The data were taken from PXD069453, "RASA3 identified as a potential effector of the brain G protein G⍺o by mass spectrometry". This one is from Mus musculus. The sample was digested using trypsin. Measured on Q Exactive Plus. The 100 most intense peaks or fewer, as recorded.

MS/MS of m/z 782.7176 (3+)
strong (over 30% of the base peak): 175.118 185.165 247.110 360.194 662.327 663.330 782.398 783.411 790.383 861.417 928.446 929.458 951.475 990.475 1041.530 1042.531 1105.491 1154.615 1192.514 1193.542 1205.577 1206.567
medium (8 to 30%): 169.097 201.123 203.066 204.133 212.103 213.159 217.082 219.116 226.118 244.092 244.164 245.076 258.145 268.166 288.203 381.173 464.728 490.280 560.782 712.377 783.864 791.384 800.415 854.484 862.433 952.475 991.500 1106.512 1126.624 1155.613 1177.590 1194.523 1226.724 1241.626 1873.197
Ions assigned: b8 928.45; b9 1041.53; y6 662.33; y11 1192.51; y8 861.42; y7 790.38; b9 M+1 1042.53; b10 1154.62; y1 175.12; y10 1105.49; y9 990.48; y6 M+1 663.33; b10 M+1 1155.61; int(NE) 244.09; y4 490.28; b6 712.38; y7 M+1 791.38; a10 1126.62; int(ES) 217.08; int(IS) 201.12; b8(2+) 464.73; y2 288.20; int(SD) 203.07; int(DE) 245.08
Peptide candidates:
1. RIAQNESELISDEAQGDMALR	0.99
Mass error: +1.2 ppm
Backbone bonds with an ion: 12 of 20
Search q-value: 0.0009
Source protein: Unconventional myosin-VI (Myo6, Q64331)
Protein's organism: Mus musculus
Precursor neutral mass: 2345.131 Da
Specificity: one end was not made by the enzyme
Order not shown by the fragments: R1-E6, S7-E8, G16-D17, M18-A19